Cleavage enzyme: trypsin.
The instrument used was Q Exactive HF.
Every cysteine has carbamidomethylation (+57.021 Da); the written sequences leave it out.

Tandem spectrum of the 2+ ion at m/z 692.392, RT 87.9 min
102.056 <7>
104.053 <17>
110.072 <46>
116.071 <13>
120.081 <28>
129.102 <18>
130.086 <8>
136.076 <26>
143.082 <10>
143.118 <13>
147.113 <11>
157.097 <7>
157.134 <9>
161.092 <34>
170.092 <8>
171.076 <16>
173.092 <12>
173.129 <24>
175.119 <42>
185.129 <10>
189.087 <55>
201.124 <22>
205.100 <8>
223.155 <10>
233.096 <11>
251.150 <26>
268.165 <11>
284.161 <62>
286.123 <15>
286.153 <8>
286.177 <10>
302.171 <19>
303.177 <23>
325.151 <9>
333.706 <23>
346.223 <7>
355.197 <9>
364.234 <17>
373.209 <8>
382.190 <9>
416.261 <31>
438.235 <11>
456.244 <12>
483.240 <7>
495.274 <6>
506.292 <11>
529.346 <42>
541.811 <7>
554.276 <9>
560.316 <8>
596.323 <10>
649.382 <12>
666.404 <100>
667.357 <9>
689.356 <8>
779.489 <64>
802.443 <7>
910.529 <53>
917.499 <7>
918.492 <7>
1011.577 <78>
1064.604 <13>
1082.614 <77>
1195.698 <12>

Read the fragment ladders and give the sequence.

Charge 2+ and m/z 692.392 put the neutral mass of the precursor at 1382.769 Da.

y series, read from the C-terminus, starting from water plus a proton (19.018):
y1 175.119: +156.101 = R
y2 303.177: +128.058 = Q
y3 416.261: +113.084 = L/I
y4 529.346: +113.085 = L/I
y5 666.404: +137.058 = H
y6 779.489: +113.085 = L/I
y7 910.529: +131.040 = M
y8 1011.577: +101.048 = T
y9 1082.614: +71.037 = A
y10 1195.698: +113.084 = L/I
From the last y ion up to MH+: 188.08 = a mass that would fit G + M, or S + T

Reading from the N-terminal end, the b series starts at a proton (1.007):
b2 189.087: +188.080 = a mass that would fit G + M, or S + T
b3 302.171: +113.084 = L/I
b4 373.209: +71.038 = A

These steps get as far as [188.080]LATMLHLLQR, leaving the gaps open. Mass does not tell L from I, so L stands for either.

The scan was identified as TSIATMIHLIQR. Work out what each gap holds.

Gap 188.080 -> TS (188.080)
Its calculated mass is 1382.770 Da, and the precursor gives 1382.769.

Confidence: 99%
Assigned peaks:
- 104.053: immonium M
- 110.072: immonium H
- 157.134: int. IA-CO
- 161.092: a2
- 171.076: b2-H2O
- 173.092: int. AT
- 173.129: int. SI-CO
- 175.119: y1
- 185.129: int. IA
- 189.087: b2
- 201.124: int. SI
- 205.100: int. TM-CO
- 223.155: int. IH-CO
- 233.096: int. TM
- 251.150: int. IH
- 268.165: int. IAT-H2O
- 284.161: b3-H2O
- 286.153: y2-NH3
- 286.177: int. IAT
- 302.171: b3
- 303.177: y2
- 355.197: b4-H2O
- 364.234: int. IHL
- 373.209: b4
- 382.190: int. MIH
- 416.261: y3
- 456.244: b5-H2O
- 483.240: int. TMIH
- 495.274: int. MIHL
- 506.292: y8(2+)
- 529.346: y4
- 541.811: y9(2+)
- 649.382: y5-NH3
- 666.404: y5
- 779.489: y6
- 910.529: y7
- 1011.577: y8
- 1064.604: y9-H2O
- 1082.614: y9
- 1195.698: y10